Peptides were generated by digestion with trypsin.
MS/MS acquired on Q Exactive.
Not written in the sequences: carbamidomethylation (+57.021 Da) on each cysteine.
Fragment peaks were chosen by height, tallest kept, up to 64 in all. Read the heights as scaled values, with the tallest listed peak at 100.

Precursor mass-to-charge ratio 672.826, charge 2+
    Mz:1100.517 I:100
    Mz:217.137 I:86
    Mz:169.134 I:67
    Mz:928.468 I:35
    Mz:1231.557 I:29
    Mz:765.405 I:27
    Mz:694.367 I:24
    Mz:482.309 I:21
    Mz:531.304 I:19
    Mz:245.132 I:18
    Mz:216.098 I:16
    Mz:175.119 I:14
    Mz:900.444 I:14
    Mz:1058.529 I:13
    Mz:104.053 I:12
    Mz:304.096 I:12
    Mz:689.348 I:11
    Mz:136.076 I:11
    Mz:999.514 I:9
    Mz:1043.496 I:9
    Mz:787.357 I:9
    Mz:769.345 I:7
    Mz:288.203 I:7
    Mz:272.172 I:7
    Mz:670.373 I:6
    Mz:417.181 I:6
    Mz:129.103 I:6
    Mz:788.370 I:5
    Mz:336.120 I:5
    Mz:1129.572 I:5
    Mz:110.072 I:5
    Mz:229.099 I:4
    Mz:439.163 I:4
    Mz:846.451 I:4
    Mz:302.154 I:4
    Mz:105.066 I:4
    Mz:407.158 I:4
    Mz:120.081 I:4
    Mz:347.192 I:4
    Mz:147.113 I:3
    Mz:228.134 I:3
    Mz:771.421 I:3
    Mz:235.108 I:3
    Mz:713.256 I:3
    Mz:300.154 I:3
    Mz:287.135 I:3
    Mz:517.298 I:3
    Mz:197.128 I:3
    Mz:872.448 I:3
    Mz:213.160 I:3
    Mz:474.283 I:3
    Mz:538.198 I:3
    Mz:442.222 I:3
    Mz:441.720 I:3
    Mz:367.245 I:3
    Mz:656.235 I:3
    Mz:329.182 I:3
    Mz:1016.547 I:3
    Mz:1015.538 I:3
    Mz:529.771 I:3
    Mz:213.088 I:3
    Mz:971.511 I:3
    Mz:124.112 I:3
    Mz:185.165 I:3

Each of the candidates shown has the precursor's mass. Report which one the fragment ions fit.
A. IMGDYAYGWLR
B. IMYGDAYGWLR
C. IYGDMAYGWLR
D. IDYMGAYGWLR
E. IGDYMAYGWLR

IMGDYAYGWLR, option A. Looking at matched b and y ions, we get 13 for A, 9 for B, 7 for C, 7 for D and 7 for E.

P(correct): 0.99
Annotation: 104.053: M immonium, 136.076: Y immonium, 175.119: y1, 217.137: a2, 235.108: int YA, 245.132: b2, 288.203: y2, 302.154: b3, 304.096: int MGD, 336.120: int GDY, 407.158: int GDYA, 417.181: b4, 474.283: y3, 531.304: y4, 694.367: y5, 765.405: y6, 928.468: y7, 1043.496: y8, 1100.517: y9, 1231.557: y10